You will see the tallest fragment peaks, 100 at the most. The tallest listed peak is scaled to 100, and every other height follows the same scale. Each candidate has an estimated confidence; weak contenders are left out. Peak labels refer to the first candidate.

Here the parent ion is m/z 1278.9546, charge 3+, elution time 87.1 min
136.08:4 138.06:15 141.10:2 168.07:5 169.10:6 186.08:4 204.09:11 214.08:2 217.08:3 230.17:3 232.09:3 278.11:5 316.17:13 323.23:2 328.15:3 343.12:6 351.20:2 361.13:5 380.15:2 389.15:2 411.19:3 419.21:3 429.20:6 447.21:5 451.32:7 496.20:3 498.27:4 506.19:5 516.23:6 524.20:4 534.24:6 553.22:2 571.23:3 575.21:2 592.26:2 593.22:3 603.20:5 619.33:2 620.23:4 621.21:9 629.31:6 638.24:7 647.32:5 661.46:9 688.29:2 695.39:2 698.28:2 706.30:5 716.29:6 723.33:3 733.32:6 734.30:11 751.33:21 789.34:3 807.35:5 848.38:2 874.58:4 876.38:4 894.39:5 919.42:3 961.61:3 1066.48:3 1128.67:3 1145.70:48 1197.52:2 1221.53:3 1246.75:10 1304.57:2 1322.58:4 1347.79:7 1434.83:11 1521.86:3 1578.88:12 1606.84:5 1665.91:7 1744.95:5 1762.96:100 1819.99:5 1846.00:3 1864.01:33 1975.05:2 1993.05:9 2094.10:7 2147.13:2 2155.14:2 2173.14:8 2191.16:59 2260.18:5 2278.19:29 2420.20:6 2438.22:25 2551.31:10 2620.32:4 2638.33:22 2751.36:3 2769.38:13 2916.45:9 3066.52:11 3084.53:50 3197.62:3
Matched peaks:
136.08 immonium Y
141.10 int(PA-CO)
169.10 int(PA)
214.08 b3-H2O
217.08 int(SE)
232.09 b3
278.11 int(YN)
316.17 int(PAF)
328.15 int(PTE)
343.12 b4-H2O
361.13 b4
380.15 int(SEY)
429.20 int(PTET)
447.21 int(PAFM)
451.32 y1
496.20 a5
506.19 b5-H2O
524.20 b5
534.24 int(PAFMS)
620.23 b6-H2O
621.21 b6-NH3
638.24 b6
647.32 int(PAFMSL)
661.46 y3
723.33 a7
733.32 b7-H2O
734.30 b7-NH3
751.33 b7
848.38 b8
874.58 y5
919.42 b9
961.61 y6
1066.48 b10
1128.67 y8-NH3
1145.70 y8
1197.52 b11
1246.75 y9
1347.79 y10
1434.83 y11
1521.86 y12
1578.88 y13
1665.91 y14
1744.95 y15-H2O
1762.96 y15
1846.00 y16-H2O
1864.01 y16
1975.05 y17-H2O
1993.05 y17
2094.10 y18
2173.14 y19-H2O
2191.16 y19
2260.18 y20-H2O
2278.19 y20
2420.20 y21-H2O
2438.22 y21
2551.31 y22
2620.32 y23-H2O
2638.33 y23
2751.36 y24-H2O
2769.38 y24
2916.45 y25
3066.52 y27-H2O
3084.53 y27
3197.62 y28
Best candidate: SGSEYNLPAFMSLC(cam)SPTETPSGSSTTPSSGRPLK(tmtpro)
How sure: very strong, 99%
Modifications: carbamidomethylation on C14 and a TMTpro tag on K34
Mass error: +0.2 ppm
Explained intensity: 83%

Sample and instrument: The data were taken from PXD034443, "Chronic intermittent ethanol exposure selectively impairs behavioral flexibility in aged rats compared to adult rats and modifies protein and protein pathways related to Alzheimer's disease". In terms of species, the sample is from Rattus norvegicus. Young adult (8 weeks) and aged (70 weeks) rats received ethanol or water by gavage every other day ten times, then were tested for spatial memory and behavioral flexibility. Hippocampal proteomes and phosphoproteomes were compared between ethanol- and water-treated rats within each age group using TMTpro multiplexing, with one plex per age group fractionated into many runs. Digest: trypsin. These spectra were measured on Q Exactive HF.